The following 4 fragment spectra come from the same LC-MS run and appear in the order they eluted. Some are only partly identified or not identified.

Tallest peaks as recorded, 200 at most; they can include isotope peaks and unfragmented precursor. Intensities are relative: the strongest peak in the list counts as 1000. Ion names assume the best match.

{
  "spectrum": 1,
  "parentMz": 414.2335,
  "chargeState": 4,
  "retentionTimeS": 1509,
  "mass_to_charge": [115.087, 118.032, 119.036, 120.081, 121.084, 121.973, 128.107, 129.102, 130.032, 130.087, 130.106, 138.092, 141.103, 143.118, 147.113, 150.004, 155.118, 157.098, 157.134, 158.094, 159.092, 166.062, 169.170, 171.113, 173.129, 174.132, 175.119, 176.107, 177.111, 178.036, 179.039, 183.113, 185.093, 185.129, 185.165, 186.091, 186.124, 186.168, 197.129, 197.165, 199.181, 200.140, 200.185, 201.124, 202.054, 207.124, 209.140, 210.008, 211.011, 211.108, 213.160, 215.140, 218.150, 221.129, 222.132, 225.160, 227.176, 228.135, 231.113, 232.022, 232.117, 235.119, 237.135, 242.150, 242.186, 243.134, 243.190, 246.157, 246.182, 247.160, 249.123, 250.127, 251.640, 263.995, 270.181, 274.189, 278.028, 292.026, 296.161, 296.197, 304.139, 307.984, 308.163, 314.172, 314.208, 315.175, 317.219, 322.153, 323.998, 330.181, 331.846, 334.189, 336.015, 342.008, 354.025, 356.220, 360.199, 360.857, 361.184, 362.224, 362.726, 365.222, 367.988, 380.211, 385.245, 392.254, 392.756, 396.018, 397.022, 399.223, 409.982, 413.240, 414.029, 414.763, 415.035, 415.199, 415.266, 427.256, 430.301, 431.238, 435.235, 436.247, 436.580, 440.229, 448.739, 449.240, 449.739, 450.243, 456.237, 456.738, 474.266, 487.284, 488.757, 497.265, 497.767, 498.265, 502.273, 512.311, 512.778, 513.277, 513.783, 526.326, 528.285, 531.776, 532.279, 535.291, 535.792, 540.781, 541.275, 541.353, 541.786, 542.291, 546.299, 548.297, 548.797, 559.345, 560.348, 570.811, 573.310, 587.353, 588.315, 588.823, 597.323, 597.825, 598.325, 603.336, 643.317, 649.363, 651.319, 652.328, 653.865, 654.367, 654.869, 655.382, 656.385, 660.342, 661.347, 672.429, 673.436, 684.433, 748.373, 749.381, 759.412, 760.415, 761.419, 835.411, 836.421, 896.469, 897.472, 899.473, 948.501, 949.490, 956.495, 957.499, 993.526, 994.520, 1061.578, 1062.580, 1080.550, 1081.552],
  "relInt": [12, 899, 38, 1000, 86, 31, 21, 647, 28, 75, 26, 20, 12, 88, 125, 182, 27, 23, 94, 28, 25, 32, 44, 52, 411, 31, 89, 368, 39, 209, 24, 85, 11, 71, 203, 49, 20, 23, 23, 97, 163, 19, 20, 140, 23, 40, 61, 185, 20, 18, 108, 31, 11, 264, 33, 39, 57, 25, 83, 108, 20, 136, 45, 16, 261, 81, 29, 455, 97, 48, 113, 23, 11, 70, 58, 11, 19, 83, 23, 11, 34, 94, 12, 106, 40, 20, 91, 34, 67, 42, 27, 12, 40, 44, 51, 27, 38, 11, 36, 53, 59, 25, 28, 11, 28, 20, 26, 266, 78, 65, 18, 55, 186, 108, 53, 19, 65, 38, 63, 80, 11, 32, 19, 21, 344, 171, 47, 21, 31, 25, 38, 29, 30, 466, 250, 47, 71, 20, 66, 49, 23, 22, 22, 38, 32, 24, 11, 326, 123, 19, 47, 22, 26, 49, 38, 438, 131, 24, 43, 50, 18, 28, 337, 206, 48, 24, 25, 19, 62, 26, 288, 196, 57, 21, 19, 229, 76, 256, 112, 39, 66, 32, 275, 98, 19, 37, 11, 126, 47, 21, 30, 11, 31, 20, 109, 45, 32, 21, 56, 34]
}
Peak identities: imm(F) = 120.081, imm(F) isotope = 121.084, y1-NH3 = 158.094, y1 = 175.119, a2 = 221.129, a2 isotope = 222.132, b2-H2O = 231.113, b2-H2O isotope = 232.117, y2 = 246.157, y2 isotope = 247.160, b2 = 249.123, b2 isotope = 250.127, TVL-H2O internal = 296.197, SPH-H2O internal = 304.139, TVL internal = 314.208, SPH internal = 322.153, b3-H2O = 330.181, y8 3+ = 331.846, PHV internal = 334.189, y9 3+ = 360.857, y3 = 361.184, y6 2+ = 380.211, ISPH internal = 435.235, y11 3+ = 436.247, y11 3+ isotope = 436.580, y7-NH3 2+ = 440.229, y7 2+ = 448.739, y7 2+ isotope = 449.240, y7 2+ 2nd isotope = 449.739, y7 2+ 3rd isotope = 450.243, y8-NH3 2+ = 488.757, y8 2+ = 497.265, y8 2+ isotope = 497.767, y8 2+ 2nd isotope = 498.265, y4-H2O = 528.285, y9-H2O 2+ = 531.776, y9-H2O 2+ isotope = 532.279, y9 2+ = 540.781, y4 = 546.299, y10-H2O 2+ = 588.315, y10 2+ = 597.323, y10 2+ isotope = 597.825, y10 2+ 2nd isotope = 598.325, y5-NH3 = 643.317, y11 2+ = 653.865, y11 2+ isotope = 654.367, y11 2+ 2nd isotope = 654.869, y5 = 660.342, y5 isotope = 661.347, PHVNK(+57.02)D internal = 748.373, PHVNK(+57.02)D internal isotope = 749.381, y6 = 759.412, y6 isotope = 760.415, y6 2nd isotope = 761.419, y7 = 896.469, y7 isotope = 897.472, y8 = 993.526, y8 isotope = 994.520, y9 = 1080.550, y9 isotope = 1081.552
Best candidate: FTVLISPHVNK(+57.02)DAR
Conf.: moderate, 70%

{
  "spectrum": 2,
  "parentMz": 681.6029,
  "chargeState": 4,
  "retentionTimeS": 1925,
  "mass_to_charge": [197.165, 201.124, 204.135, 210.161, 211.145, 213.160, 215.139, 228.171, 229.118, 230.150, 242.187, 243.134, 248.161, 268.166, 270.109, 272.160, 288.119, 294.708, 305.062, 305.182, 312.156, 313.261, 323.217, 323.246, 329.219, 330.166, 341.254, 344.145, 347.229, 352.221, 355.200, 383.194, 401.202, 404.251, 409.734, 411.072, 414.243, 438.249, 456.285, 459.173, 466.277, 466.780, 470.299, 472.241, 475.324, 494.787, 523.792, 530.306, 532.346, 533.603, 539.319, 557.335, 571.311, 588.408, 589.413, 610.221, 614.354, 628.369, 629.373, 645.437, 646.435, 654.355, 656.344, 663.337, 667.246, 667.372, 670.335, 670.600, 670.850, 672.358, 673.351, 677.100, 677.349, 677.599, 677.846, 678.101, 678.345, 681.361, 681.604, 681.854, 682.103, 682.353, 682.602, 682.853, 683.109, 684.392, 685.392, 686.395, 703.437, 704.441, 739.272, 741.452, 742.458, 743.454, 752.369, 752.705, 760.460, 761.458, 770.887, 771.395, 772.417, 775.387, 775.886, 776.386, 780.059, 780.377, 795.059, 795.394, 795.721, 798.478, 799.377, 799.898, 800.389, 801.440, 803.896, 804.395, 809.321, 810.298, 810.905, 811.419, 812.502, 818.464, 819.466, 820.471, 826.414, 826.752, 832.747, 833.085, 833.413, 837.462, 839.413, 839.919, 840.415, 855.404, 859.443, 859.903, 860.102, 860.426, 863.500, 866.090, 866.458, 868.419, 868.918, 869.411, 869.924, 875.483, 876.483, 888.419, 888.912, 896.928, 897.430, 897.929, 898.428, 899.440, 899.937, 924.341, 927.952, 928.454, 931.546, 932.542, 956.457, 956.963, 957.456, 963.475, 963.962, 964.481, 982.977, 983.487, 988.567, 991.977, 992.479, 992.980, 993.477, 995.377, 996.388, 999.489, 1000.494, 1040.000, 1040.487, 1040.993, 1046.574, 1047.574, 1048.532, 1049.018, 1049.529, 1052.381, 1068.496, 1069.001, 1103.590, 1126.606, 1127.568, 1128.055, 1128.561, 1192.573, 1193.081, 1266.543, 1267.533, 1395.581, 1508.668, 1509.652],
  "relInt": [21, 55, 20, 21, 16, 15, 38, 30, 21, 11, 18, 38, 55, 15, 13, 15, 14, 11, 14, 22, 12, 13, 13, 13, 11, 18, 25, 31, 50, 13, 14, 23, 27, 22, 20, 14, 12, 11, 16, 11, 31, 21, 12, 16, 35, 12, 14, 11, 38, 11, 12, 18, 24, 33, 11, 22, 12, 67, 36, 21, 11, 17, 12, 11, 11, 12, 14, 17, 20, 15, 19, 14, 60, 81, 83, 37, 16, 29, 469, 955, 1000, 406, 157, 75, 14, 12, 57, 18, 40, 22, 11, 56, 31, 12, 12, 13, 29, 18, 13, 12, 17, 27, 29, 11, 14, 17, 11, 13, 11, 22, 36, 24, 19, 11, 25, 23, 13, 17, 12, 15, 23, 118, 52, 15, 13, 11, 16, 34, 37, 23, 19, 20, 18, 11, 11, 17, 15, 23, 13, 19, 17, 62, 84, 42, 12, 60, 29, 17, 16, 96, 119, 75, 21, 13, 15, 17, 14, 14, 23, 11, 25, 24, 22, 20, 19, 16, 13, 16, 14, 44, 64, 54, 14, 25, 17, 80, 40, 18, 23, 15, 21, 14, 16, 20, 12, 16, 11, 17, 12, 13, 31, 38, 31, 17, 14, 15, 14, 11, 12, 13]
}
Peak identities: b2-H2O = 210.161, b2-NH3 = 211.145, b2 = 228.171, y2-H2O = 230.150, y2 = 248.161, ESA-H2O internal = 270.109, SAI internal = 272.160, ESA internal = 288.119, y5 2+ = 294.708, LES-H2O internal = 312.156, a3 = 313.261, b3-H2O = 323.246, y3-H2O = 329.219, LES internal = 330.166, b3 = 341.254, DID internal = 344.145, y3 = 347.229, y6 2+ = 352.221, LESA internal = 401.202, y7 2+ = 409.734, DLKV internal = 456.285, DIDD internal = 459.173, y8 2+ = 466.277, y8 2+ isotope = 466.780, b4 = 470.299, DDLK internal = 472.241, y4 = 475.324, y9 2+ = 523.792, b5-H2O = 539.319, b5 = 557.335, y5 = 588.408, y5 isotope = 589.413, b6 = 628.369, b6 isotope = 629.373, precursor-H2O 4+ = 677.100, precursor-NH3 4+ = 677.349, precursor-NH3 4+ isotope = 677.599, precursor-NH3 4+ 2nd isotope = 677.846, precursor-NH3 4+ 3rd isotope = 678.101, precursor 4+ = 681.604, precursor 4+ isotope = 681.854, precursor 4+ 2nd isotope = 682.103, precursor 4+ 3rd isotope = 682.353, y6 = 703.437, y6 isotope = 704.441, b7 = 741.452, b7 isotope = 742.458, b14 2+ = 775.387, b14 2+ isotope = 775.886, b14 2+ 2nd isotope = 776.386, y22 3+ = 795.059, y22 3+ isotope = 795.394, y7-NH3 = 801.440, b15 2+ = 803.896, b15 2+ isotope = 804.395, y7 = 818.464, y7 isotope = 819.466, y7 2nd isotope = 820.471, y23 3+ = 832.747, y23 3+ isotope = 833.085, y23 3+ 2nd isotope = 833.413, b16 2+ = 839.413, b16 2+ isotope = 839.919, b16 2+ 2nd isotope = 840.415, y15-NH3 2+ = 855.404, b17-NH3 2+ = 888.419, b17 2+ = 896.928, b17 2+ isotope = 897.430, b17 2+ 2nd isotope = 897.929, b17 2+ 3rd isotope = 898.428, y8 = 931.546, y8 isotope = 932.542, y17 2+ = 956.457, y17 2+ isotope = 956.963, y18-H2O 2+ = 982.977, y18 2+ = 991.977, y18 2+ isotope = 992.479, y18 2+ 2nd isotope = 992.980, y18 2+ 3rd isotope = 993.477, y19-NH3 2+ = 1040.000, y9 = 1046.574, y9 isotope = 1047.574, b20 2+ = 1068.496, b20 2+ isotope = 1069.001, b11 = 1126.606
Best candidate: KVLESAIANAEH(+57.02)NDGADIDDLKVTK
Conf.: weak, 40%
Runners-up: KVLESAIANAE(+57.02)HNDGADIDDLKVTK, very weak, 15%; KVLESAIANAEHND(+57.02)GADIDDLKVTK, very weak, 15%
The peaks do not settle the modification site.

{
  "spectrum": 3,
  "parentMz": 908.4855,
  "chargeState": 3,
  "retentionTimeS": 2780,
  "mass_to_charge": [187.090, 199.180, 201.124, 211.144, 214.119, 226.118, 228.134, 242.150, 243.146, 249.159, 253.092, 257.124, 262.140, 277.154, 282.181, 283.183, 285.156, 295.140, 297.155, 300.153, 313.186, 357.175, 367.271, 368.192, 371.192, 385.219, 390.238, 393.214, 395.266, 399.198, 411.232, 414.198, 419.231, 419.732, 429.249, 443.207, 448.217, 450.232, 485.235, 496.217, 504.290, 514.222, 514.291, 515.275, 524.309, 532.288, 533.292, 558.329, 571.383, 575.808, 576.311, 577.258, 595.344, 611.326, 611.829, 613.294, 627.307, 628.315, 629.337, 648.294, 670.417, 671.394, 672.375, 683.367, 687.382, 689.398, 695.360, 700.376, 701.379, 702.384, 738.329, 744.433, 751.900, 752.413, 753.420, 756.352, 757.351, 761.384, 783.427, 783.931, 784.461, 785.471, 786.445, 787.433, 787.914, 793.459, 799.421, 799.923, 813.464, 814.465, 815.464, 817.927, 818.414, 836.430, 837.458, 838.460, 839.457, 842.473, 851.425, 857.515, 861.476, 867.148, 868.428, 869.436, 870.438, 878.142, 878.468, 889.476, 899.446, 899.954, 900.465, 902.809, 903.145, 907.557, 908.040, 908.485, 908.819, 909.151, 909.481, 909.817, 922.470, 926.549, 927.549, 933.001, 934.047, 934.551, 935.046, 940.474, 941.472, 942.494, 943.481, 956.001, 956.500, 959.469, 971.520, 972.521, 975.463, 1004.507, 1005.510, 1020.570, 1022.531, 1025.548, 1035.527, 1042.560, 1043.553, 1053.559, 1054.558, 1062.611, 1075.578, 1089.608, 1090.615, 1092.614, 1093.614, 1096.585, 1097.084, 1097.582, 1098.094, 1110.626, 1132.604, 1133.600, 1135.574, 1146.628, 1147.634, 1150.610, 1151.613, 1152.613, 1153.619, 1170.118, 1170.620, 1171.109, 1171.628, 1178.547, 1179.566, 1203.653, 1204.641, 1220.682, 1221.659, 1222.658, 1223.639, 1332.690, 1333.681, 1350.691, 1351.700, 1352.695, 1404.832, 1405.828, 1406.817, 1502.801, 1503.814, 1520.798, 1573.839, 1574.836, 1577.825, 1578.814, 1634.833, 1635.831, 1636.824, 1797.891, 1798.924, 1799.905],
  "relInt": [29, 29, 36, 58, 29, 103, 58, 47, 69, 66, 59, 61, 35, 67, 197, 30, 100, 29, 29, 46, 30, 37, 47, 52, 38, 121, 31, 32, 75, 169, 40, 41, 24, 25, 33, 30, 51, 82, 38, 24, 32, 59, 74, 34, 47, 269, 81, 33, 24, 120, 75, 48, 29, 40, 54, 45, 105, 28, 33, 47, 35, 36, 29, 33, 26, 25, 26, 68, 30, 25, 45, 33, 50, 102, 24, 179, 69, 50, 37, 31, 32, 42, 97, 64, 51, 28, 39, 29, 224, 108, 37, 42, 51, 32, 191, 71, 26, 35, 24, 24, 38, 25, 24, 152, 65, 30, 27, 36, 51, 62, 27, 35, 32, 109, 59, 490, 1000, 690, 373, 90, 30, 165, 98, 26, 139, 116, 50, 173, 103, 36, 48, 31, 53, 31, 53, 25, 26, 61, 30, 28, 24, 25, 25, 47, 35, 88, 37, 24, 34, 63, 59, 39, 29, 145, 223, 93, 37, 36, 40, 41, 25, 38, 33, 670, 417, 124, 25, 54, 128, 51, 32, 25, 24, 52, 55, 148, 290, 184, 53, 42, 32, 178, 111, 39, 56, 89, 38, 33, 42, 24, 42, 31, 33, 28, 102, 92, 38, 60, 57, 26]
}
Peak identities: PL internal = 211.144, GK(+42.01) internal = 228.134, NK internal = 243.146, IY-CO internal = 249.159, DH internal = 253.092, b3 = 257.124, y2 = 262.140, IY internal = 277.154, PAI internal = 282.181, PAI internal isotope = 283.183, GGK(+42.01) internal = 285.156, K(+42.01)E internal = 300.153, GK(+42.01)E internal = 357.175, b4-NH3 = 368.192, K(+42.01)EA internal = 371.192, b4 = 385.219, IIY internal = 390.238, PAII internal = 395.266, y3 = 399.198, GGK(+42.01)E internal = 414.198, FPAI internal = 429.249, YGGK(+42.01) internal = 448.217, y4-H2O = 496.217, a5 = 504.290, y4 = 514.222, PLAIE internal = 524.309, b5 = 532.288, b5 isotope = 533.292, PAIIY internal = 558.329, y10 2+ = 575.808, y10 2+ isotope = 576.311, y11 2+ = 611.326, y11 2+ isotope = 611.829, y5 = 627.307, y5 isotope = 628.315, b6 = 629.337, b13 2+ = 687.382, b7 = 700.376, b7 isotope = 701.379, b7 2nd isotope = 702.384, b14 2+ = 751.900, y6 = 756.352, y6 isotope = 757.351, a8 = 785.471, b8 = 813.464, b8 isotope = 814.465, b8 2nd isotope = 815.464, y15 2+ = 817.927, y7-H2O = 851.425, y7 = 869.436, y7 isotope = 870.438, y16 2+ = 899.446, y16 2+ isotope = 899.954, precursor-NH3 3+ = 902.809, precursor-NH3 3+ isotope = 903.145, precursor 3+ = 908.485, precursor 3+ isotope = 908.819, precursor 3+ 2nd isotope = 909.151, precursor 3+ 3rd isotope = 909.481, y8-H2O = 922.470, b9 = 926.549, b9 isotope = 927.549, y8 = 940.474, y8 isotope = 941.472, y17 2+ = 956.001, y17 2+ isotope = 956.500, y9 = 1053.559, y9 isotope = 1054.558, b10 = 1089.608, b10 isotope = 1090.615, y20 2+ = 1096.585, y20 2+ isotope = 1097.084, y20 2+ 2nd isotope = 1097.582, y10-H2O = 1132.604, y10-H2O isotope = 1133.600, b11 = 1146.628, b11 isotope = 1147.634, y10 = 1150.610, y10 isotope = 1151.613, y10 2nd isotope = 1152.613, y10 3rd isotope = 1153.619, y21 2+ = 1170.118, y21 2+ isotope = 1170.620, b12 = 1203.653, y11 = 1221.659, y11 isotope = 1222.658, y12-H2O = 1332.690, y12 = 1350.691, y12 isotope = 1351.700, y12 2nd isotope = 1352.695, b14 = 1502.801, b14 isotope = 1503.814, y13 = 1520.798, b15 = 1573.839, b15 isotope = 1574.836, y14 = 1577.825, y15 = 1634.833, y15 isotope = 1635.831, y15 2nd isotope = 1636.824, y16 = 1797.891
Best candidate: AANKFPAIIYGGK(+42.01)EAPLAIELDHDK
Conf.: strong, 90%
Elemental formula: C125H195N31O37
Residues the ladder does not order: A1-N3, D24-K25

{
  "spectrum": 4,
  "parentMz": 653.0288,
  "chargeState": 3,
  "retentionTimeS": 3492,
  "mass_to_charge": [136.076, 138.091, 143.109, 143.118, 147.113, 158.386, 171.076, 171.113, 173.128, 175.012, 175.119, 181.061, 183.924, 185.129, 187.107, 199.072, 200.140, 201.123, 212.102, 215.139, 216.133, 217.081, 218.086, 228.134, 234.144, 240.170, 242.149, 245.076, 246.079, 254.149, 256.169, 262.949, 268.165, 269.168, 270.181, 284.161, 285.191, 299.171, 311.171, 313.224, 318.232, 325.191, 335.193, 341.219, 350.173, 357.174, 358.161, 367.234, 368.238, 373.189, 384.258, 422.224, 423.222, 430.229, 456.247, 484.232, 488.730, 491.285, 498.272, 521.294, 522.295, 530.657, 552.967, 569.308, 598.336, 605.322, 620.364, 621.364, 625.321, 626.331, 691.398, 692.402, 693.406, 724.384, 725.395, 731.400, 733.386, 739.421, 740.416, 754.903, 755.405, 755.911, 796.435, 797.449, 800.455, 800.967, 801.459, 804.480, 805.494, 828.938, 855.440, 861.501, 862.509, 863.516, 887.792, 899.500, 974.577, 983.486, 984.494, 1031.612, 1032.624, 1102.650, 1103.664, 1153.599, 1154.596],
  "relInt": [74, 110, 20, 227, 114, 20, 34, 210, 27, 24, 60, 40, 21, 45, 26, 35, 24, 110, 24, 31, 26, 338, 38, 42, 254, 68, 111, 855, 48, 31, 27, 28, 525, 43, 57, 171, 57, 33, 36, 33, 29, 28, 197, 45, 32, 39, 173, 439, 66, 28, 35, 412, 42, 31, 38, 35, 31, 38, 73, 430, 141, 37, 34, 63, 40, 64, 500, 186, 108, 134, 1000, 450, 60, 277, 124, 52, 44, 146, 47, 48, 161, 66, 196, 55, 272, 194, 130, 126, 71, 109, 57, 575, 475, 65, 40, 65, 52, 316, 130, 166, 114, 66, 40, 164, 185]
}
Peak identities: imm(K(ac)) = 143.118, y1 = 147.113, GL internal = 171.113, IA internal = 185.129, VS internal = 187.107, y2-H2O = 216.133, a2 = 217.081, a2 isotope = 218.086, GLG internal = 228.134, y2 = 234.144, PK(+42.01)-CO internal = 240.170, AGL internal = 242.149, b2 = 245.076, b2 isotope = 246.079, PK(+42.01) internal = 268.165, PK(+42.01) internal isotope = 269.168, K(+42.01)V internal = 270.181, AGLG internal = 299.171, y3 = 335.193, GLGI internal = 341.219, b3 = 358.161, PK(+42.01)V internal = 367.234, PK(+42.01)V internal isotope = 368.238, MAGL internal = 373.189, y4 = 422.224, PK(+42.01)VM internal = 498.272, y5 = 521.294, y5 isotope = 522.295, PK(+42.01)VMA internal = 569.308, y6 = 620.364, y6 isotope = 621.364, b5 = 625.321, PK(+42.01)VMAG internal = 626.331, y7 = 691.398, y7 isotope = 692.402, y7 2nd isotope = 693.406, b6 = 724.384, y16 2+ = 800.455, y8 = 804.480, b7 = 855.440, y9 = 861.501, y9 isotope = 862.509, y9 2nd isotope = 863.516, y10 = 974.577, b9 = 983.486, b9 isotope = 984.494, y11 = 1031.612, y11 isotope = 1032.624, y12 = 1102.650, b11 = 1153.599, b11 isotope = 1154.596
Best candidate: DELPK(+42.01)VMAGLGIAVVSTSK
Conf.: strong, 90%
Elemental formula: C86H149N21O28S
Residues the ladder does not order: D1-E2, P4-K5

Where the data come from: Experimental condition: method: data-dependent acquisition. The digestion used trypsin. How were the ions fragmented? By HCD.